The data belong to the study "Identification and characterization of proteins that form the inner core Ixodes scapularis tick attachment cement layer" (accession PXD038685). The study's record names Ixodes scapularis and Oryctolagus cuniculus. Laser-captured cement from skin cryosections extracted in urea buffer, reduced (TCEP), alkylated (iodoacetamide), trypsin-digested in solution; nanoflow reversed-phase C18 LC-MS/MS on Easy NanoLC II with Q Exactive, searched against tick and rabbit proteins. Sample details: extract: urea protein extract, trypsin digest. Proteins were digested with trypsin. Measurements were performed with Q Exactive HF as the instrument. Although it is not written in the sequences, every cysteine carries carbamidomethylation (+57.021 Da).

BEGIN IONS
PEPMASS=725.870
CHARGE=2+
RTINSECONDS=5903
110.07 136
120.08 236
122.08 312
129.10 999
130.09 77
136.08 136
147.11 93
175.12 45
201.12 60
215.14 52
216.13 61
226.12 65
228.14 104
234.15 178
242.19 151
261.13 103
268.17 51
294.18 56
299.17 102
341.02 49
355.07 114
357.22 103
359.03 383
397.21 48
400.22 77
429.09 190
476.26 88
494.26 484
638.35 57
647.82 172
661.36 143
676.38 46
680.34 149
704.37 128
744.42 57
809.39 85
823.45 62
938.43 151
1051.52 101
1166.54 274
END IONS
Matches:
#1 (carb)-LKDLEEWPYSK | fairly high
Molecular formula: C67H99N15O21 | Monoisotopic mass: 1449.7140 Da | Intensity explained: 56% | Backbone bonds with an ion: 10 of 10 | Order not shown by the fragments: none
Assigned peaks:
129.10,a1
130.09,y1-NH3
136.08,Imm-Y
147.11,y1
216.13,y2-H2O
234.15,y2
268.17,b2-NH3
357.22,internal KDL
397.21,y3
400.22,b3
476.26,y4-H2O
494.26,y4
647.82,y10 2+
680.34,y5
809.39,y6
938.43,y7
1051.52,y8
1166.54,y9